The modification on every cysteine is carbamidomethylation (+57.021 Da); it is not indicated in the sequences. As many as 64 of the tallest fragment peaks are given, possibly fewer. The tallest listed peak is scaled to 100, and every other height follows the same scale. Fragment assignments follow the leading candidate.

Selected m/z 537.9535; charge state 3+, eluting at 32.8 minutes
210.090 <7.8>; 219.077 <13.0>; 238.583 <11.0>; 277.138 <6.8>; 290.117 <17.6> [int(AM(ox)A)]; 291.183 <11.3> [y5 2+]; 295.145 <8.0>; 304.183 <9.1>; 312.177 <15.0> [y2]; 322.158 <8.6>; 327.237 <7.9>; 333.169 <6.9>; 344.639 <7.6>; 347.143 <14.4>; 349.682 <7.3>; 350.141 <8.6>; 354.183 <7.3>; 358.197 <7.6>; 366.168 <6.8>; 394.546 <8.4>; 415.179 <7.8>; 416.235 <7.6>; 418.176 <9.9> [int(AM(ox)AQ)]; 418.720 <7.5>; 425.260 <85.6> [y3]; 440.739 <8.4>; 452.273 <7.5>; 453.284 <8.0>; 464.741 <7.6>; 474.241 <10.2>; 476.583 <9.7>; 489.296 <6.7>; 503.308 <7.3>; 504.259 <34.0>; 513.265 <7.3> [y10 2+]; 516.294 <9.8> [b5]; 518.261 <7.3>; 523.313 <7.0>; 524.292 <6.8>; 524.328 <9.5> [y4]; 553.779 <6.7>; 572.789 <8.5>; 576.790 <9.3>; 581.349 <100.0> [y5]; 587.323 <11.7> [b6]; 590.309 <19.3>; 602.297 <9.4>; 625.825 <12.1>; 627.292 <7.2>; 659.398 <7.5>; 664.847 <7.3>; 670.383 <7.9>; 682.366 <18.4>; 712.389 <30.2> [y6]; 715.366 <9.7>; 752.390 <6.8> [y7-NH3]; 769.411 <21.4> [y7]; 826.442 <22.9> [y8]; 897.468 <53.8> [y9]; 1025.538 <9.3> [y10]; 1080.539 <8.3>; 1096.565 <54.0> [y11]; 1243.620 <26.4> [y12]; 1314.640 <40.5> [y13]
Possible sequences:
1. LAIAM(ox)AQAGGMGVLHR	99%
Mods: oxidation on M5
Calculated mass: 1610.8385 Da
Cleavages seen: 12 of 15
Source protein: Inosine-5'-monophosphate dehydrogenase (guaB, A0A0H3C768)
Position in protein: 55-70
Species: Caulobacter vibrioides
Precursor neutral mass: 1610.839 Da

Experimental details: The sample was prepared from Caulobacter vibrioides NA1000. Washed cell pellets lysed by pressure disruption with 0.01% SDS; FASP with DTT/iodoacetamide and overnight trypsin digestion; nanoElute C18 25 cm nano-LC coupled to timsTOF Pro, DDA-PASEF, Mascot search. Enzymatic digestion was performed using trypsin. The instrument was timsTOF Pro.